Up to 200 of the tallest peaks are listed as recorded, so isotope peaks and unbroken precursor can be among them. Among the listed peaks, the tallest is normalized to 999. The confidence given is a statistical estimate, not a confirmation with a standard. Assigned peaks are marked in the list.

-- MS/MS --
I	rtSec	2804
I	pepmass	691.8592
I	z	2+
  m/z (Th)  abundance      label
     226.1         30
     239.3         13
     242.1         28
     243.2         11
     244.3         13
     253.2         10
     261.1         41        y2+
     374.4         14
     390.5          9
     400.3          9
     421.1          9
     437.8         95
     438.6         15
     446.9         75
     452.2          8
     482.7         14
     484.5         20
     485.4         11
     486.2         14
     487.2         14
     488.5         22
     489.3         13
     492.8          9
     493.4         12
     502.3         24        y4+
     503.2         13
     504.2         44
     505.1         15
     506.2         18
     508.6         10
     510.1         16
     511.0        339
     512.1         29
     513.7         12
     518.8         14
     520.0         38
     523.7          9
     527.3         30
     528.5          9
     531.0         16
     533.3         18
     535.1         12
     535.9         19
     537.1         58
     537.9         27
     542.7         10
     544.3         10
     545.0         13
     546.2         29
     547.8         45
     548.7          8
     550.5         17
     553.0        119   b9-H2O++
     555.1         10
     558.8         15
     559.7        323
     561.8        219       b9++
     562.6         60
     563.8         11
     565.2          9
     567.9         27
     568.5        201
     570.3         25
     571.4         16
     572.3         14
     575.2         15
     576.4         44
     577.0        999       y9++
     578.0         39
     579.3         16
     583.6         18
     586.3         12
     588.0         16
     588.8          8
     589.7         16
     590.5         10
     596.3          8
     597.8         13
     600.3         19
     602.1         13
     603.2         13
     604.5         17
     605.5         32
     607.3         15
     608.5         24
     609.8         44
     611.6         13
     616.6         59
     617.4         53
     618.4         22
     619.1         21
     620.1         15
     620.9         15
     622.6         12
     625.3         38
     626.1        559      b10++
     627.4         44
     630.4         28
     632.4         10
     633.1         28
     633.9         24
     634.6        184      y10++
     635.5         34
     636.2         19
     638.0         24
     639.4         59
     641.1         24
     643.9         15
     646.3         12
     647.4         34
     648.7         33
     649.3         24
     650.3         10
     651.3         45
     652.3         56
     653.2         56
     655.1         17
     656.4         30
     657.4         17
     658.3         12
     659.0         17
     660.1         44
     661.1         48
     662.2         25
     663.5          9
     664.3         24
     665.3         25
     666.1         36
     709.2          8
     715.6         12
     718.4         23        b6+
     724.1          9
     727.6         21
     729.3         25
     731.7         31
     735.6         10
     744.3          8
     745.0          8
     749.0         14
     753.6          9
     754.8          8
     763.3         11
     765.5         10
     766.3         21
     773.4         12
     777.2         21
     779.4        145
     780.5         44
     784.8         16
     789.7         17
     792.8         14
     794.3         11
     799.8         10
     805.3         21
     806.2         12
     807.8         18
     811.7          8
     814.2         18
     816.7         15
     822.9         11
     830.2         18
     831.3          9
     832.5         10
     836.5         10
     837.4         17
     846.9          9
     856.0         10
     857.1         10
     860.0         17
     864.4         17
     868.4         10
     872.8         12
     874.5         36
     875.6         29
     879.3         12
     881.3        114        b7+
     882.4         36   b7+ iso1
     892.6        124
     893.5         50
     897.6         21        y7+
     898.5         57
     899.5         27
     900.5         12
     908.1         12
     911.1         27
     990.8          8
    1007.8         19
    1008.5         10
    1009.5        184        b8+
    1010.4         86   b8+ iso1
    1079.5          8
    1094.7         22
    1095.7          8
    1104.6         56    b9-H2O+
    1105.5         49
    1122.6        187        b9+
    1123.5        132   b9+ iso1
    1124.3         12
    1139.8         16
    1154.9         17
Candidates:
1) DDVRMTYKIKN	secure
Modifications: none
Calculated mass: 1381.7024 Da
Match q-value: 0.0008
Source protein: Isoleucine--tRNA ligase, cytoplasmic (irs1, O13651)
Residues: 999-1009
Precursor neutral mass: 1381.704 Da
Residues whose order the peaks leave open: V3-R4, M5-T6

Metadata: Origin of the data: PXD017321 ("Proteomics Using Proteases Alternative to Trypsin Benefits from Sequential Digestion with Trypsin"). Sample organism: Schizosaccharomyces pombe OY26. Recorded for this sample: strain: oy26; material: whole cell lysate; extract: in-gel digest with AspN. Proteins were digested with Asp-N. Acquisition details: instrument LTQ Orbitrap Elite, fragmentation CID. Fragments were measured at unit resolution, so match them within 0.5 m/z.